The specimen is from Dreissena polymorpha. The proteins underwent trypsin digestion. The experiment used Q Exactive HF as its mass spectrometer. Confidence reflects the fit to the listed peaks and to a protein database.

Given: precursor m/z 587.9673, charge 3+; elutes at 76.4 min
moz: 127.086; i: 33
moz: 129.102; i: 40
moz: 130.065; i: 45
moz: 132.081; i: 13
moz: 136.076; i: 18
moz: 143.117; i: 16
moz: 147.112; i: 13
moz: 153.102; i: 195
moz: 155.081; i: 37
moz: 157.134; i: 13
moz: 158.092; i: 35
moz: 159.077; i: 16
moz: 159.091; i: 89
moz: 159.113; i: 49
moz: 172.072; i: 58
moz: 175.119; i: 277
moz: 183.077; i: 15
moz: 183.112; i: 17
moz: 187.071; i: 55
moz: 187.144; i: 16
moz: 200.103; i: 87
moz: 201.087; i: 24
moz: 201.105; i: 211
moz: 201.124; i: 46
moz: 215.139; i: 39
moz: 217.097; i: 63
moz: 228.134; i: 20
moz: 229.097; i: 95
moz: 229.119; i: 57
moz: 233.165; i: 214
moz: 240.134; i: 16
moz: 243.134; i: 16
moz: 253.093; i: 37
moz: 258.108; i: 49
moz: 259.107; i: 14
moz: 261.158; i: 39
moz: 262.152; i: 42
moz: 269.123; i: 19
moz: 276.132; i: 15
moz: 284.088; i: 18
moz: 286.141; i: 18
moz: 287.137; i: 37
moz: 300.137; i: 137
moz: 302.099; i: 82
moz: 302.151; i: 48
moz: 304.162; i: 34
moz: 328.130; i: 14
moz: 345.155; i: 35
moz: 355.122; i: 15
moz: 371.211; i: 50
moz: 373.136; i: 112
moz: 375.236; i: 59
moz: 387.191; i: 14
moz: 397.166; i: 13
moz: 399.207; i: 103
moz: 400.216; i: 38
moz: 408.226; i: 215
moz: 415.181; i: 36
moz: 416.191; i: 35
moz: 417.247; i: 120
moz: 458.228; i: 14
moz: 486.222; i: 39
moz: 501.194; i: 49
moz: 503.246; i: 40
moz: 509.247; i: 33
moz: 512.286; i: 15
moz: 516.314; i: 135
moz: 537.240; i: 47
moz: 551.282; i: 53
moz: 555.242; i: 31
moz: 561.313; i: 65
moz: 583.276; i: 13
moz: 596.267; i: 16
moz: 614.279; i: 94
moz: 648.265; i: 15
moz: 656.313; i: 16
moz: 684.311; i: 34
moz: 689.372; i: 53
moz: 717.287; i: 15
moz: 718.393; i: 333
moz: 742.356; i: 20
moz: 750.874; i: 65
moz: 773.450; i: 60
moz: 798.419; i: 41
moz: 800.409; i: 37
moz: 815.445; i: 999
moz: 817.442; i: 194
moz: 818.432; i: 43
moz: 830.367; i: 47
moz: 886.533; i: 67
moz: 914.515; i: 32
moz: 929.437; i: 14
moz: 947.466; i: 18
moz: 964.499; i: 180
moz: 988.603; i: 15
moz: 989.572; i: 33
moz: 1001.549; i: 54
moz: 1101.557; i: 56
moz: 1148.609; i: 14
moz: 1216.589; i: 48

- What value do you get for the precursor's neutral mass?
  Take the m/z, subtract 1.00728, multiply what remains by 3, and you get 1760.880 Da.

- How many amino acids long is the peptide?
  It has 16 residues.

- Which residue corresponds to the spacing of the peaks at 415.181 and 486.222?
  The observed gap, 71.041, agrees with the residue mass of alanine (A), 71.037.

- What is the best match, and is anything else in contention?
  IDGEAQFSVPMAVIER, probability 0.99

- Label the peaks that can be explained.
  815.445 is y7, 718.393 is y6, 175.119 is y1, 408.226 is y7^2+, 300.137 is internal PMA, 516.314 is y4, 417.247 is y3, 373.136 is internal DGEA, 399.207 is internal VPMA, 614.279 is b6, 200.103 is internal AQ, 302.099 is internal DGE, 229.119 is b2, 187.071 is internal GE, 1001.549 is y9, 258.108 is internal GEA, 830.367 is b8-H2O, 201.124 is a2, 798.419 is y7-NH3, 486.222 is b5, 215.139 is internal IE-CO, 400.216 is y3-NH3, 287.137 is y2-NH3, 415.181 is b4, 158.092 is y1-NH3, 304.162 is y2, 914.515 is y8, 201.087 is internal EA, 284.088 is internal DGE-H2O, 286.141 is b3, 159.077 is internal GE-CO, 243.134 is internal IE, 596.267 is b6-H2O, 276.132 is internal QF, 183.077 is internal EA-H2O, 1148.609 is y10, 458.228 is a5, 387.191 is a4, 929.437 is b9-H2O